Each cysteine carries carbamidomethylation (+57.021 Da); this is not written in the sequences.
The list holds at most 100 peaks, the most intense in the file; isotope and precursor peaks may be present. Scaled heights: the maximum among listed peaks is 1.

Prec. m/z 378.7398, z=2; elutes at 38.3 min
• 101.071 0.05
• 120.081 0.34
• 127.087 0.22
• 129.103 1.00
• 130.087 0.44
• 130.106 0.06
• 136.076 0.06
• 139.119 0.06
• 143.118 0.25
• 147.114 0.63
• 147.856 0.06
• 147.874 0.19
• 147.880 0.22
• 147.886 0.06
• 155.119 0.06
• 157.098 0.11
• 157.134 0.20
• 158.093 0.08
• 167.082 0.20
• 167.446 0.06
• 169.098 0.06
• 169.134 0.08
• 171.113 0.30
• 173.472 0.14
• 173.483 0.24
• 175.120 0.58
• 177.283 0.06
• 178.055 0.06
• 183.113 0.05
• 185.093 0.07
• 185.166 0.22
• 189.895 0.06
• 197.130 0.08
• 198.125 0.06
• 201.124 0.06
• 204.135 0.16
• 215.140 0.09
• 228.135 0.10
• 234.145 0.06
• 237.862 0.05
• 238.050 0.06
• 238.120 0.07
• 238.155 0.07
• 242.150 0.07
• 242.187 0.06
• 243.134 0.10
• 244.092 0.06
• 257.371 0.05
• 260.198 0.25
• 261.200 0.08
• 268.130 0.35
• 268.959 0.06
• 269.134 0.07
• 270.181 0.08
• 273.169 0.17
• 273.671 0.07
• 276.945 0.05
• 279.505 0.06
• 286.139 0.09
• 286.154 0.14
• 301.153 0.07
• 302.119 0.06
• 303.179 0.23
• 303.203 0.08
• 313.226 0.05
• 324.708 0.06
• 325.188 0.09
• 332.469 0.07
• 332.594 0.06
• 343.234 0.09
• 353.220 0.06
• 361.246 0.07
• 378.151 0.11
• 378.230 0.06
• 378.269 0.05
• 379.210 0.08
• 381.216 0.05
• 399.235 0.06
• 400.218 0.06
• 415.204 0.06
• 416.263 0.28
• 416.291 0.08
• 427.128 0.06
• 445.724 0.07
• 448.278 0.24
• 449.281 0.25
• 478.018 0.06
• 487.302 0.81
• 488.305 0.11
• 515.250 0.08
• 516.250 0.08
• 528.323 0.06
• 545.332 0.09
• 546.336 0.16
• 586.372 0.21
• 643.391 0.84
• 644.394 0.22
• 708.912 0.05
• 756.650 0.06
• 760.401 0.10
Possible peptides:
1. LGVALGAR 0.99
Modified residues: none
Chemical formula: C33H61N11O9
Explained intensity: 31%
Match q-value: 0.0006
Precursor neutral mass: 755.465 Da
Order taken from the database: G6-A7
Annotated peaks: y1 +R at 175.12, y3 +GA at 303.18, y4 +L at 416.26, y5 +A at 487.30, y6 +V at 586.37, y7 +G at 643.39, b2 +LG at 171.11, b3 +V at 270.18, y1-NH3 at 158.09, y3-NH3 at 286.15, y4-NH3 at 399.24, a2 at 143.12, a3 at 242.19, int GVA at 228.14, int ALG at 242.15, y5 13C at 488.31, y7 13C at 644.39

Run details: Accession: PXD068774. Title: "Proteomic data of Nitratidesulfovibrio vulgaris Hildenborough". Sample source (organism): Nitratidesulfovibrio vulgaris str. Hildenborough. Cell pellets freeze-thaw lysed, deoxycholate, DTT/IAA, in-solution trypsin digestion, BSA spike, C18 ziptip desalting; nanoLC C18 120-min gradient, Orbitrap Fusion positive mode, CID MS2 in ion trap, label-free. Sample details: strain: Hildenborough DSM 644; material: whole cell pellet; treatment: no sulfamethoxazole; dose: 0 µM; medium: hydrogen, acetate, sulfate; time: day 31, late stationary phase; extract: tryptic digest of crude extract. Digestion protease: trypsin. Instrument: Orbitrap Fusion (fragmentation by HCD).